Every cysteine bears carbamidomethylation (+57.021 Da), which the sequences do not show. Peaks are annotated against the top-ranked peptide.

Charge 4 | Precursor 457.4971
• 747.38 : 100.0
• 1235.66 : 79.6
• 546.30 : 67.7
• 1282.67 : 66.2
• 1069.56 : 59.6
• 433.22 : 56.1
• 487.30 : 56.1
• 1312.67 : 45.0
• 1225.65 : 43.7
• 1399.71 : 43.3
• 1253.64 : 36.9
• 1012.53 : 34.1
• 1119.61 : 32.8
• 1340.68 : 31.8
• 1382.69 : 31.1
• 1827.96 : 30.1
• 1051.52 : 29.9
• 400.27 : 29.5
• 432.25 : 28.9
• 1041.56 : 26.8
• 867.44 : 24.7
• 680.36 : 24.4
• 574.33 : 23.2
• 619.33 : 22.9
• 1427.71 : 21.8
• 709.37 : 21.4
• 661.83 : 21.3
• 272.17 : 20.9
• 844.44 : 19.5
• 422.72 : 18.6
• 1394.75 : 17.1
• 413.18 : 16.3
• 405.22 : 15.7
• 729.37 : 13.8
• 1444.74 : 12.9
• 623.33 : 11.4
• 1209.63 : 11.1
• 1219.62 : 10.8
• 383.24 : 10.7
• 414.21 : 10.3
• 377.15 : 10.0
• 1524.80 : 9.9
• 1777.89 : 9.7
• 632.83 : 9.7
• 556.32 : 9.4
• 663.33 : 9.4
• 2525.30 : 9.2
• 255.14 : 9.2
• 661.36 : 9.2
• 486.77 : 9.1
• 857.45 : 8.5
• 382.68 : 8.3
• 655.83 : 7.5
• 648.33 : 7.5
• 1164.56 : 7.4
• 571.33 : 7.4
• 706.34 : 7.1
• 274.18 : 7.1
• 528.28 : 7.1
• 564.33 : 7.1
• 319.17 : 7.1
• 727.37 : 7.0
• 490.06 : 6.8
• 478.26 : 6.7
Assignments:
255.14 → y2-NH3+
272.17 → y2+
383.24 → y3-NH3+
400.27 → y3+
405.22 → a3+
433.22 → b3+
487.30 → y4+
546.30 → b4+
556.32 → y5-H2O+
574.33 → y5+
632.83 → y11-NH3++
661.36 → y6+
661.83 → b11-H2O++
709.37 → b5+
1012.53 → b7+
1041.56 → a8+
1069.56 → b8+
1225.65 → a10+
1253.64 → b10+
1312.67 → a11+
1340.68 → b11+
1394.75 → y12+
1399.71 → a12+
1427.71 → b12+
Top hit: RFELYFRGPSSSKPR [99%]
Molecular formula: C83H127N25O22
Theoretical neutral mass: 1825.9588 Da
Precursor mass error: +0.3 ppm
Backbone bonds with an ion: 10 of 14
Protein's organism: Mus musculus
Residues the ladder does not order: R1-E3, F6-R7, P14-R15

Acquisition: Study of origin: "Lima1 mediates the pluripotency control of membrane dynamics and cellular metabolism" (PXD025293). The specimen is from Mus musculus. Sample conditions: treatment: proximity-dependent biotinylation of Lima1 interactors; extract: anti-biotin antibody enrichment of biotinylated peptides. Enzyme used for proteolysis: trypsin. What were the spectra measured on? timsTOF Pro. The peak lists were processed by MaxQuant, which moves fragments of known charge to their 1+ m/z.